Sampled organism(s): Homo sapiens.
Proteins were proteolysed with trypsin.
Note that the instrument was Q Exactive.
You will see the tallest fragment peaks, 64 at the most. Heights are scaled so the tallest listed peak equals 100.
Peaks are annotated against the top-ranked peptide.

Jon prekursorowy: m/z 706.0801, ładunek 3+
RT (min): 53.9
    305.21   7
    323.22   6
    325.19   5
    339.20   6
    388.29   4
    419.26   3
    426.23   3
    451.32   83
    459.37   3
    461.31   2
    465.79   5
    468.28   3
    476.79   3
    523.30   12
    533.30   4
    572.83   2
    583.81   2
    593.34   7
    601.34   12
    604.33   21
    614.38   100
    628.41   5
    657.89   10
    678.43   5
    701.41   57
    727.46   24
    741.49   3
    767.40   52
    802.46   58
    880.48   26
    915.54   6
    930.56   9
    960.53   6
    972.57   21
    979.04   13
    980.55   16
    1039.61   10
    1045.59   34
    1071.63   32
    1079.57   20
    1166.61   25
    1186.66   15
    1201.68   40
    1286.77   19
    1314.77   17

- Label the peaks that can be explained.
  451.32 y1
614.38 y2
701.41 y3
802.46 y4
915.54 y5
972.57 y6
1071.63 y7
1186.66 y8
461.31 b1
323.22 b3 2+
930.56 b6
465.79 b6 2+
1045.59 b7
523.30 b7 2+
572.83 b8 2+
1201.68 b9
601.34 b9 2+
1314.77 b10
657.89 b10 2+
628.41 b3-NH3
741.49 b4-NH3
1286.77 a10
305.21 whole tag

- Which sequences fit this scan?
  [TMTpro]-RALIGDDVGLTSYK[TMTpro] (prob. 0.99)